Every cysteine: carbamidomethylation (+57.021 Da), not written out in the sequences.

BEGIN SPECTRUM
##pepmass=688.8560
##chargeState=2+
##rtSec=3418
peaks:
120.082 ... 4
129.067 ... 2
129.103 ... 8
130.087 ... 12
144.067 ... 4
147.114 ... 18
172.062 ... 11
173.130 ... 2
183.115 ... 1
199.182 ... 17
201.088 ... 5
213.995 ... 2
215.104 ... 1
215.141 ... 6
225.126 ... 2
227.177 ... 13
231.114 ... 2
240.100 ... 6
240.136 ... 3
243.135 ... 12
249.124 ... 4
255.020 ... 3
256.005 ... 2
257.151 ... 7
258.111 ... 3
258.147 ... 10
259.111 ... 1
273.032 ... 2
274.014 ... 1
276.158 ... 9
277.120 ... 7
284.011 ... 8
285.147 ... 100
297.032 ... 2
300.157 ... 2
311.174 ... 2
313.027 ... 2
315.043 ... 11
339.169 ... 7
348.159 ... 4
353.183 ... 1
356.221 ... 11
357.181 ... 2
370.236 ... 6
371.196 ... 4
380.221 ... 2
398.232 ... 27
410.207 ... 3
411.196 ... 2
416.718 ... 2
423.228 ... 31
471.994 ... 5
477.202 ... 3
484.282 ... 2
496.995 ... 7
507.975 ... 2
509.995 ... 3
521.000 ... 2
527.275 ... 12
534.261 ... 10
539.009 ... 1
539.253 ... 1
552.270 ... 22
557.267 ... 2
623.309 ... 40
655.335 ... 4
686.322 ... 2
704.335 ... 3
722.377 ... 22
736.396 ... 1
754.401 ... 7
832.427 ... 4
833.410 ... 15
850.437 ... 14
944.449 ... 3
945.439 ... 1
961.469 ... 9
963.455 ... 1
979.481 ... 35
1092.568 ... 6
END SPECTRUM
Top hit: [+42.0106]-ELLEQVAEFEK - near certain
Modifications: acetylation on the N-terminus | Molecular formula: C62H97N13O22 | Calculated monoisotopic mass: 1375.6871 Da | Mass error: +7.5 ppm | Share of listed intensity explained: 87% | Backbone bonds with an ion: 10 of 10 | Taxon: Homo sapiens | Stretches of unproven order: none
Peak assignments:
* 147.11 = y1+
* 276.16 = y2+
* 423.23 = y3+
* 552.27 = y4+
* 623.31 = y5+
* 722.38 = y6+
* 850.44 = y7+
* 979.48 = y8+
* 1092.57 = y9+
* 172.06 = b1+
* 285.15 = b2+
* 398.23 = b3+
* 527.28 = b4+
* 655.34 = b5+
* 754.40 = b6+
* 129.10 = y1-H2O+
* 130.09 = y1-NH3+
* 258.15 = y2-H2O+
* 534.26 = y4-H2O+
* 353.18 = y6-NH3++
* 832.43 = y7-H2O+
* 833.41 = y7-NH3+
* 416.72 = y7-H2O++
* 961.47 = y8-H2O+
* 380.22 = b3-H2O+
* 736.40 = b6-H2O+
* 144.07 = a1+
* 257.15 = a2+
* 370.24 = a3+
* 199.18 = internal LL-CO
* 201.09 = internal AE
* 215.14 = internal LE-CO
* 225.13 = internal LE-H2O
* 227.18 = internal LL
* 240.10 = internal EQ-H2O
* 243.14 = internal LE
* 249.12 = internal EF-CO
* 258.11 = internal EQ
* 259.11 = internal EF-H2O
* 277.12 = internal EF
* 300.16 = internal VAE
* 339.17 = internal EQV-H2O
* 348.16 = internal AEF
* 356.22 = internal LLE
* 357.18 = internal EQV
* 371.20 = internal LEQ
* 477.20 = internal AEFE
* 484.28 = internal LLEQ
* 120.08 = immonium F

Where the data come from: Sample from Homo sapiens. Digestion enzyme: trypsin. Which fragmentation method? HCD.